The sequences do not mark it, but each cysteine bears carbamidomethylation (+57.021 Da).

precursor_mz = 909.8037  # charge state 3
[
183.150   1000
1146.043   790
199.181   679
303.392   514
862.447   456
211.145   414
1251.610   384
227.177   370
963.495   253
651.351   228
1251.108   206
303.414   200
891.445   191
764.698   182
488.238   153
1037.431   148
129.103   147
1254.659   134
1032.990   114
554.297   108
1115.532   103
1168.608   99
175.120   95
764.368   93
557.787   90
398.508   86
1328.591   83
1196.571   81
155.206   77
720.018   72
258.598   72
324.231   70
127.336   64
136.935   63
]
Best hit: IIPIPETNNQTHDYKTPNAYIER [90%]
Modifications: none | Molecular formula: C121H187N33O39 | Calculated mass: 2726.3664 Da | Matched intensity: 66% | Source protein: Large ribosomal subunit protein uL24m (mRpL24, Q9VMY1) | Residues: 182-204 | Taxon: Drosophila melanogaster | Precursor neutral mass: 2726.389 Da | Order not fixed by the main ion series: P5-E6, T7-D13, Y14-K15, P17-N18, A19-E22
Fragment assignments:
[
183.150   1000 [int IP-CO]
1146.043   790 [y19²⁺]
199.181   679 [a2]
303.392   514 [n/a]
862.447   456 [y7]
211.145   414 [int IP]
1251.610   384 [y21²⁺ M+1]
227.177   370 [b2]
963.495   253 [y8]
651.351   228 [y5]
1251.108   206 [y21²⁺]
303.414   200 [n/a]
891.445   191 [n/a]
764.698   182 [n/a]
488.238   153 [n/a]
1037.431   148 [n/a]
129.103   147 [n/a]
1254.659   134 [y10]
1032.990   114 [y17²⁺]
554.297   108 [n/a]
1115.532   103 [n/a]
1168.608   99 [n/a]
175.120   95 [y1]
764.368   93 [n/a]
557.787   90 [n/a]
398.508   86 [n/a]
1328.591   83 [n/a]
1196.571   81 [n/a]
155.206   77 [n/a]
720.018   72 [n/a]
258.598   72 [n/a]
324.231   70 [b3]
127.336   64 [n/a]
136.935   63 [n/a]
]

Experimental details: Sampled organism(s): Drosophila melanogaster. The peptides come from proteins digested with trypsin. Note that fragmentation was by HCD.